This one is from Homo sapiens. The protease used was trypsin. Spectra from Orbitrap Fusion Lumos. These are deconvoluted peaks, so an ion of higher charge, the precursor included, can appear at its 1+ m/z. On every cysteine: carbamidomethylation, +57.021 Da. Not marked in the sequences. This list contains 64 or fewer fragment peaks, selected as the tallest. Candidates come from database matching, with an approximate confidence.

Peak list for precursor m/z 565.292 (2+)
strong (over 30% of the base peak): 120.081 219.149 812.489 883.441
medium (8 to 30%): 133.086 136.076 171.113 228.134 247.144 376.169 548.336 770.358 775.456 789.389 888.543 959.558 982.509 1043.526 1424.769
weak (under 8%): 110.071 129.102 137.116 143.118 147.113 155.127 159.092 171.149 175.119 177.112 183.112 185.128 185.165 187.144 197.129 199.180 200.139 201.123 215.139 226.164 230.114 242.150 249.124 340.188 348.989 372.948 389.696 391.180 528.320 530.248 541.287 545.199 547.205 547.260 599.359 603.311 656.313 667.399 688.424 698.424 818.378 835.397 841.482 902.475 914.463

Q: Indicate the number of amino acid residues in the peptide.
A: The peptide is 9 residues long.

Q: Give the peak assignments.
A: y1 +K[+8.0142] = 155.127, y2 +A = 226.164, y4 +WE = 541.287, y5 +D = 656.313, y6 +N = 770.358, y7 +L = 883.441, y8 +V = 982.509, b2 +FV = 247.144, y1-H2O = 137.116, a2 = 219.149, internal-LN-CO = 200.139, internal-LN = 228.134, internal-NDWE = 545.199, immonium F = 120.081, immonium W = 159.092

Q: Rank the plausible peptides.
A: FVLNDWEAK[+8.0142] (prob. 0.99)

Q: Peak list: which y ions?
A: y1, y2, y4, y5, y6, y7 and y8.

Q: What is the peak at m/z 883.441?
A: m/z 883.441 is identified as y7, representing the last 7 residues (LNDWEAK), charge 1+.